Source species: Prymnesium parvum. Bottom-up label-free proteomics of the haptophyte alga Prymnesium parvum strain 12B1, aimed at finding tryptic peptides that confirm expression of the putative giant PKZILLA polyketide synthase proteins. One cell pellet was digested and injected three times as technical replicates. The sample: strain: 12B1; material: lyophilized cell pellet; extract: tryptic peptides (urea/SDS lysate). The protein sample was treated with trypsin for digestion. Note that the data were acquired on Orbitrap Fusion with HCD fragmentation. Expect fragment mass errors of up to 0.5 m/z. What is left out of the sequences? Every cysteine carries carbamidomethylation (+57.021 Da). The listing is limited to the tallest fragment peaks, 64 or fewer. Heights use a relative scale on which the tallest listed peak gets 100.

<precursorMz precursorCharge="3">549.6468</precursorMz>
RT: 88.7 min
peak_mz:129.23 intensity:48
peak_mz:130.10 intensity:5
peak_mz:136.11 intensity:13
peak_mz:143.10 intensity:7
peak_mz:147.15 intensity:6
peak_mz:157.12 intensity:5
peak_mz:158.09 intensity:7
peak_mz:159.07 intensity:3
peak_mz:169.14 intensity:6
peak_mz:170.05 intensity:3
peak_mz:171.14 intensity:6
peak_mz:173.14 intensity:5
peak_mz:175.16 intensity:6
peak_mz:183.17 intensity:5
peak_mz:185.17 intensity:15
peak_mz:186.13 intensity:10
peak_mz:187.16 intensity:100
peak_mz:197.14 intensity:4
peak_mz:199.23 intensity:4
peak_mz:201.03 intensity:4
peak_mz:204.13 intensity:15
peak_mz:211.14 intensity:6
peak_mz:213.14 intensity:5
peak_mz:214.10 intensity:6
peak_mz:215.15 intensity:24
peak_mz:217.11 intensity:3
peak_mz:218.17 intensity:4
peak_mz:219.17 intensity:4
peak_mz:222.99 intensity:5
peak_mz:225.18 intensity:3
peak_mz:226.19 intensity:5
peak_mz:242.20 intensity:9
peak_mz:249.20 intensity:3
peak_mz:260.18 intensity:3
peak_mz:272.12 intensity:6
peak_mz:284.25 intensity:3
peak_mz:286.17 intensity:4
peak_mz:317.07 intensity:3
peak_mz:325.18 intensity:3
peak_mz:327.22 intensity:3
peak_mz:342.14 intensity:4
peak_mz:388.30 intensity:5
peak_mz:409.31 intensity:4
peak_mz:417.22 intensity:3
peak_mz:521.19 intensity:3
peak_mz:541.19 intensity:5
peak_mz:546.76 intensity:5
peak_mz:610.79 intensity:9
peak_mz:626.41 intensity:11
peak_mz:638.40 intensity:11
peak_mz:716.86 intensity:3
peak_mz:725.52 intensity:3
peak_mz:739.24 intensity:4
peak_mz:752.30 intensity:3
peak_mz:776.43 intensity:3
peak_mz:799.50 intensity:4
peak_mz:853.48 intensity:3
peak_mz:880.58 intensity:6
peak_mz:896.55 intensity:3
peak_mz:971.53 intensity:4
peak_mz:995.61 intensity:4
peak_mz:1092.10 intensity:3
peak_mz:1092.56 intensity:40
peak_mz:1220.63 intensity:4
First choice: TLVLKPDELSYALGK (very strong, 99%)
Calculated mass: 1645.9291 Da
Mass error: -6.4 ppm
Explained intensity: 59%
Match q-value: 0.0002
Source protein: K Homology domain-containing protein (AB1Y20_008701, A0AB34IT52)
Residues: 206-220
Taxon: Prymnesium parvum
Order taken from the database: T1-L2, V3-L4, S10-Y11, A12-L13
Explained peaks: a2 at 187.16 | y1-H2O at 129.23 | y10 at 1092.56 | b2 at 215.15 | y2 at 204.13 | Imm-Y at 136.11 | y6 at 638.40 | y11²⁺ at 610.79 | y1 at 147.15 | y8 at 880.58 | y4 at 388.30 | y10²⁺ at 546.76 | b4-H2O at 409.31 | a3 at 286.17 | b2-H2O at 197.14 | y9 at 995.61 | y11 at 1220.63 | y13²⁺ at 716.86 | b8 at 896.55